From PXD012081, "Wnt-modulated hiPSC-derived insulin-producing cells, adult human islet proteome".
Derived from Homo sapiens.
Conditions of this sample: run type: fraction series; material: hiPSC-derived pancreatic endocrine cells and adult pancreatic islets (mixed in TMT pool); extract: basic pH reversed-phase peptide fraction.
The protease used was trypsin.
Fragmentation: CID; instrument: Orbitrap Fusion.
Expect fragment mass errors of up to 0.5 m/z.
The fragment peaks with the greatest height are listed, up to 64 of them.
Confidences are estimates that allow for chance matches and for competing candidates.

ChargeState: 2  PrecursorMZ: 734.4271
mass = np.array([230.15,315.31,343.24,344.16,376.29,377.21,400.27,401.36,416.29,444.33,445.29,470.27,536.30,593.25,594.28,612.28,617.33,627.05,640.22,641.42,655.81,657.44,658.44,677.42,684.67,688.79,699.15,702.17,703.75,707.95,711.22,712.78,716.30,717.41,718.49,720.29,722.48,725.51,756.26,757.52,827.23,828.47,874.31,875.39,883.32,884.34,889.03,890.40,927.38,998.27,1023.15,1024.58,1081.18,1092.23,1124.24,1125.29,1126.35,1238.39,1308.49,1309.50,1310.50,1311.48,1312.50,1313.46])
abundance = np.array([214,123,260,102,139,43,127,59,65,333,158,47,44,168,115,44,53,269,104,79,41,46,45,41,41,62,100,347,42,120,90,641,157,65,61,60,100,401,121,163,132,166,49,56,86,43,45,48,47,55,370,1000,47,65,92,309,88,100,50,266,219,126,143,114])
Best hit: [TMT6plex]-LTPVAYGC[Carbamidomethyl]K[TMT6plex] via the M+1 peak - fairly confident, 90%
Mods: a TMT 6/10/11-plex tag on the N-terminus, carbamidomethylation on C8 and a TMT 6/10/11-plex tag on K9
Elemental formula: C61[13C]8H113N13[15N]2O17S
Backbone bonds with an ion: 7 of 8
Residues the ladder does not order: P3-V4
Interpreted peaks: 315.31 -> a(1), 343.24 -> b(1), 376.29 -> y(1), 377.21 -> y(1) 13C, 416.29 -> a(2), 444.33 -> b(2), 536.30 -> y(2), 593.25 -> y(3), 612.28 -> a(4), 640.22 -> b(4), 711.22 -> b(5), 756.26 -> y(4), 827.23 -> y(5), 874.31 -> b(6), 1023.15 -> y(7)